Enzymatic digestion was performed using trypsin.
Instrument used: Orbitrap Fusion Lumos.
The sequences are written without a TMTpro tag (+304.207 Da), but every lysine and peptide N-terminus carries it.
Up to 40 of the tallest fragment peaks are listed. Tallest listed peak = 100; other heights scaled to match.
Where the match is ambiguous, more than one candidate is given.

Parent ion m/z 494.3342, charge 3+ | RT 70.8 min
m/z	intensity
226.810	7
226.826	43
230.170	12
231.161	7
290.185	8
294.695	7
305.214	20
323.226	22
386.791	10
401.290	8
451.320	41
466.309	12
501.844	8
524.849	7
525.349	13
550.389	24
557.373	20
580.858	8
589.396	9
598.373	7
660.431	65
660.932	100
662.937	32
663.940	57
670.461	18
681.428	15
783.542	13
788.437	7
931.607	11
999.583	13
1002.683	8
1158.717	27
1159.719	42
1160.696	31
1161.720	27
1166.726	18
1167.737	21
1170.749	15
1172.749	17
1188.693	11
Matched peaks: 451.320 is y1+, 550.389 is y2+, 557.373 is b2-NH3+, 305.214 is intact tag, 670.461 is b3-NH3+, 681.428 is y3+, 783.542 is b4-NH3+, 466.309 is b5++, 931.607 is b5+, 231.161 is b1++
Proposed sequence: RILLMVK
Certainty: high, 95%
Precursor error: -0.8 ppm; Matched intensity: 22%; Bonds covered: 4 of 6; Order not shown by the fragments: none